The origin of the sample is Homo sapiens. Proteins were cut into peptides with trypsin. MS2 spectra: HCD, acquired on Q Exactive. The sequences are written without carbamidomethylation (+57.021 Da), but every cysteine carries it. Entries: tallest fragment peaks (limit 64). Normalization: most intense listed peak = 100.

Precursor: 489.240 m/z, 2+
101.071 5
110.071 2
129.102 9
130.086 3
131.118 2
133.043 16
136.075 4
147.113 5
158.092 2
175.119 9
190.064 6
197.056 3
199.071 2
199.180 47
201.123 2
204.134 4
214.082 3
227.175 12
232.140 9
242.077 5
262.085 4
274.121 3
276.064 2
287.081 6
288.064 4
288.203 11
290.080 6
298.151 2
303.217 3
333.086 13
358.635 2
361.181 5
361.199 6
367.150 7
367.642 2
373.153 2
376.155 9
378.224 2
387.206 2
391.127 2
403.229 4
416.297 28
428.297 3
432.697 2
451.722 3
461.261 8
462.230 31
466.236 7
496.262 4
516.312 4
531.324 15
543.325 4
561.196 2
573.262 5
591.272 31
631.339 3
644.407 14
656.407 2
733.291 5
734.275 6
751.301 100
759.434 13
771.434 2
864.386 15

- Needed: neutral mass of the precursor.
  By the relation M = (m/z − 1.00728) × 2, M is 976.465 Da.

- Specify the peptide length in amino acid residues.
  It has 8 residues.

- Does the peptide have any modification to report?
  No, there is none to report.

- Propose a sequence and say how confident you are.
  LLCETEGR
Chance of being right: 0.99

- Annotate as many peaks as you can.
  133.043 → imm. C(cam)
158.092 → y1-NH3
175.119 → y1
199.180 → a2
227.175 → b2
232.140 → y2
262.085 → int. CE-CO
274.121 → int. LC
290.080 → int. CE
361.181 → y3
367.150 → y6-H2O++
367.642 → y6-NH3++
376.155 → y6++
387.206 → b3
391.127 → int. CET
432.697 → y7++
462.230 → y4
573.262 → y5-H2O
591.272 → y5
733.291 → y6-H2O
734.275 → y6-NH3
751.301 → y6
864.386 → y7

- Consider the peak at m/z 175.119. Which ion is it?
  For m/z 175.119, the assignment is y1: the last residue (R), charge 1+.

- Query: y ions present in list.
  y1, y2, y3, y4, y5, y6 and y7.

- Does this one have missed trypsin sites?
  Missed cleavages: none.